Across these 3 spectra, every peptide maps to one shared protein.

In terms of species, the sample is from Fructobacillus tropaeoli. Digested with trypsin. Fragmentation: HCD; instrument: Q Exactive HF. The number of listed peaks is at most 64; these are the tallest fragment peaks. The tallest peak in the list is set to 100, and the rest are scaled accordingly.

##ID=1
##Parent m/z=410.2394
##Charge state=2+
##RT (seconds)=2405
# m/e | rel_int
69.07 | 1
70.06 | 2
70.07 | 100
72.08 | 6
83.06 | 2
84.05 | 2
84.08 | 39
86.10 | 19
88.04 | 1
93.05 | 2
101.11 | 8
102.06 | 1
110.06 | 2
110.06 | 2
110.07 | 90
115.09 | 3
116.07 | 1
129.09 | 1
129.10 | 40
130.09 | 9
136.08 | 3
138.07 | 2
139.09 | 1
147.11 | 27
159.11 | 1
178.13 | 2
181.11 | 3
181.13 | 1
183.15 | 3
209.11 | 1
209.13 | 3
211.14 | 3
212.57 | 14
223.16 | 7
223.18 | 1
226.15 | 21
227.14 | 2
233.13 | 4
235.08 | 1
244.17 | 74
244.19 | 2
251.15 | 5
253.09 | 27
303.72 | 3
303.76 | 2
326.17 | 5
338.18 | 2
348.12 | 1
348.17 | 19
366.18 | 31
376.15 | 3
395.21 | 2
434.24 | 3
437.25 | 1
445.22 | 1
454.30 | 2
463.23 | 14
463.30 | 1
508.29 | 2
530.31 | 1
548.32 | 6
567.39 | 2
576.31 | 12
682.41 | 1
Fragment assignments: 147.11: y1 | 244.17: y2 | 454.30: y4 | 567.39: y5 | 682.41: y6 | 253.09: b2 | 366.18: b3 | 463.23: b4 | 576.31: b5 | 129.10: y1-18 | 130.09: y1-17 | 226.15: y2-18 | 227.14: y2-17 | 235.08: b2-18 | 348.17: b3-18 | 338.18: a3 | 548.32: a5 | 183.15: internal LP-28 | 211.14: internal LP | 326.17: internal DLP | 70.07: P immonium | 84.08: K-17 immonium | 86.10: L/I immonium | 88.04: D immonium | 101.11: K immonium | 110.07: H immonium
Best hit: HDLPIPK (confident, 99%)

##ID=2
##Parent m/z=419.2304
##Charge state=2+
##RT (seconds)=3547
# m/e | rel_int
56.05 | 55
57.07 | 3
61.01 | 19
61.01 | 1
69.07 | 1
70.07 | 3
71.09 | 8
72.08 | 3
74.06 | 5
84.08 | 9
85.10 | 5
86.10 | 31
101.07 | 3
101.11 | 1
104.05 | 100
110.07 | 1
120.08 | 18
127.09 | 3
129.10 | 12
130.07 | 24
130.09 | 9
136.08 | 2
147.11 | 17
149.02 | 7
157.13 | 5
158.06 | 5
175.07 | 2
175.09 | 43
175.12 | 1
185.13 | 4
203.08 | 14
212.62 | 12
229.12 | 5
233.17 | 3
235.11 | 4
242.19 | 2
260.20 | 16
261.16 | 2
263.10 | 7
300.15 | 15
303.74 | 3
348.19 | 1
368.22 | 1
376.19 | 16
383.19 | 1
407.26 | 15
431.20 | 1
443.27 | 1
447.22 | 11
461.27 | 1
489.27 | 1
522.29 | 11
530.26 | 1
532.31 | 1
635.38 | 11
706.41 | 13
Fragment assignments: 147.11: y1 | 260.20: y2 | 407.26: y3 | 522.29: y4 | 635.38: y5 | 706.41: y6 | 203.08: b2 | 431.20: b4 | 129.10: y1-18 | 130.09: y1-17 | 242.19: y2-18 | 175.09: a2 | 157.13: internal AI-28 | 185.13: internal AI | 229.12: internal ID | 233.17: internal FL-28 | 235.11: internal DF-28 | 261.16: internal FL | 263.10: internal DF | 300.15: internal AID | 376.19: internal IDF | 447.22: internal AIDF | 489.27: internal IDFL | 84.08: K-17 immonium | 86.10: L/I immonium | 101.11: K immonium | 104.05: M immonium | 120.08: F immonium
Best hit: MAIDFLK (confident, 99%)

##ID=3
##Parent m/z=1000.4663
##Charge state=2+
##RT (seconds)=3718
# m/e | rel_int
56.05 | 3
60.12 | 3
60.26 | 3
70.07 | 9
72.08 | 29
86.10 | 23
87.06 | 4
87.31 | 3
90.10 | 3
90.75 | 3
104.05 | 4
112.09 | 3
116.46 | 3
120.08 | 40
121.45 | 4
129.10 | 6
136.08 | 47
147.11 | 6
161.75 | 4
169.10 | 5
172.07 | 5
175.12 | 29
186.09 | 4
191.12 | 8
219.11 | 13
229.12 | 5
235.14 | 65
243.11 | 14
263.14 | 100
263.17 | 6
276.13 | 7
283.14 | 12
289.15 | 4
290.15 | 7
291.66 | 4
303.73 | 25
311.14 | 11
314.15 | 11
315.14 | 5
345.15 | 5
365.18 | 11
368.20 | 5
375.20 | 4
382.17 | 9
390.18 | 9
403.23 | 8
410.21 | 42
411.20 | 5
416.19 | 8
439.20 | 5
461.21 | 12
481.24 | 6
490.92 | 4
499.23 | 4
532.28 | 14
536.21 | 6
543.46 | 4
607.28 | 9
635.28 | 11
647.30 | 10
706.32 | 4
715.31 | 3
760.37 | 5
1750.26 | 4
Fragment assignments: 175.12: y1 | 290.15: y2 | 403.23: y3 | 532.28: y4 | 647.30: y5 | 263.14: b2 | 410.21: b3 | 481.24: b4 | 635.28: b6-17 | 706.32: b7-17 | 235.14: a2 | 172.07: internal GN | 186.09: internal NA | 191.12: internal FA-28 | 219.11: internal FA | 229.12: internal LD | 243.11: internal AGN | 276.13: internal FAG | 283.14: internal YF-28 | 311.14: internal YF | 314.15: internal AGNA | 382.17: internal YFA | 390.18: internal FAGN | 439.20: internal YFAG | 70.07: P immonium | 72.08: V immonium | 86.10: L/I immonium | 87.06: N immonium | 104.05: M immonium | 112.09: R-17 immonium | 120.08: F immonium | 136.08: Y immonium
Best hit: VYFAGNAMSPMALDELDR (confident, 99%)

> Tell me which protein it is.
Glucose-6-phosphate isomerase (pgi, A0ABM9N0D9).

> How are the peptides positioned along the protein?
MAIDFLK (90-96), VYFAGNAMSPMALDELDR (111-128), HDLPIPK (334-340).

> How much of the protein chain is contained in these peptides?
In residues: 32 of 447, or 7%.